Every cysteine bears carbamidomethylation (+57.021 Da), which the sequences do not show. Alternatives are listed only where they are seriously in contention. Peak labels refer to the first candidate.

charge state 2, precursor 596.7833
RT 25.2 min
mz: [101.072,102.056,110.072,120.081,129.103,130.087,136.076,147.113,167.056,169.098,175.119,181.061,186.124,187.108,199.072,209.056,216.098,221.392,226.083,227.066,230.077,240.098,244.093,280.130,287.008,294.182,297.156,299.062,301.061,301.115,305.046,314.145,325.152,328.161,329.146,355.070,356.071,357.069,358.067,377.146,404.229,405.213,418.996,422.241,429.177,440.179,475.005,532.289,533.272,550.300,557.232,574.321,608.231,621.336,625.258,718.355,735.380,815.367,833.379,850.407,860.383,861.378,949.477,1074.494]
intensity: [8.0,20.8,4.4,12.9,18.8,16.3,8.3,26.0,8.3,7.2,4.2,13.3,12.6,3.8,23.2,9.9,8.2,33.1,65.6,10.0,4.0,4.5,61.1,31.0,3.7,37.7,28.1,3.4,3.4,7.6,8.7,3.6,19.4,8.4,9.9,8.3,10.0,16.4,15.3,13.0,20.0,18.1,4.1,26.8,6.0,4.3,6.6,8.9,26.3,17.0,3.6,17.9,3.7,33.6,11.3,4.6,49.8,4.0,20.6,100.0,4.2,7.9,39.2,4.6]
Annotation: y1 +K (147.113), y2 +F (294.182), y3 +Q (422.241), y4 +Q (550.300), y5 +A (621.336), y6 +N (735.380), y7 +D (850.407), y8 +V (949.477), b2 +EN (244.093), y1-H2O (129.103), y1-NH3 (130.087), y3-H2O (404.229), y3-NH3 (405.213), y4-H2O (532.289), y4-NH3 (533.272), y6-NH3 (718.355), y7-NH3 (833.379), b2-H2O (226.083), b2-NH3 (227.066), b3-H2O (325.152), b4-H2O (440.179), b6-H2O (625.258), a1 (102.056), a2 (216.098), int. DN (230.077), int. DNA (301.115), int. NAQ (314.145), int. AQQ (328.161), int. NVD (329.146), int. DNAQ (429.177), immonium Q (101.072), immonium F (120.081)
Matches:
1) ENVDNAQQFK: 0.99
Modifications: none
Elemental formula: C50H77N15O19
Calculated mass: 1191.5520 Da
Taxon: Homo sapiens
Precursor neutral mass: 1191.552 Da

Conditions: This one is from Homo sapiens. Conditions of this sample: material: bladder tissue; method: LC-MS/MS, Q Exactive HF. Fragmentation was done with HCD.